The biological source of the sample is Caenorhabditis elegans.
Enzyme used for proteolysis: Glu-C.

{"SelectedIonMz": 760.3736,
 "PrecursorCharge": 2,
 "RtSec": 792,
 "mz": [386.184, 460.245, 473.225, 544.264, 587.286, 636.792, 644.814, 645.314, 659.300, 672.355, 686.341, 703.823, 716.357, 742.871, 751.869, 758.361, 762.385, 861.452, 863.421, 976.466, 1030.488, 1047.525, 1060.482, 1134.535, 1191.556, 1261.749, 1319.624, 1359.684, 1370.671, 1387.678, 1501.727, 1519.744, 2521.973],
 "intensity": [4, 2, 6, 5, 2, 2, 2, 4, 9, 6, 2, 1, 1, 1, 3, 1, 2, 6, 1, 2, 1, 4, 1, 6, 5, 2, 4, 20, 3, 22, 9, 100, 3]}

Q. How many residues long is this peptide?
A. It has 15 residues.

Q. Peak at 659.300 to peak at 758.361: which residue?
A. Observed 99.061, residue mass 99.068, matched to valine (V).

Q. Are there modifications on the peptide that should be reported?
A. No modifications to list.

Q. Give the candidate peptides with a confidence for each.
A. ISMKTNSVDASGPVN (very strong)

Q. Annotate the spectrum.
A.
473.225: y5
544.264: y6
659.300: y7
758.361: y8
1060.482: y11
1319.624: y13
703.823: y14^2
762.385: b7
861.452: b8
976.466: b9
1047.525: b10
1134.535: b11
1191.556: b12
644.814: b13^2
1387.678: b14
1030.488: b10-NH3
587.286: b12-H2O^2
1370.671: b14-NH3
1359.684: a14
751.869: precursor-NH3^2

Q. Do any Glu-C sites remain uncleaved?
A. Zero.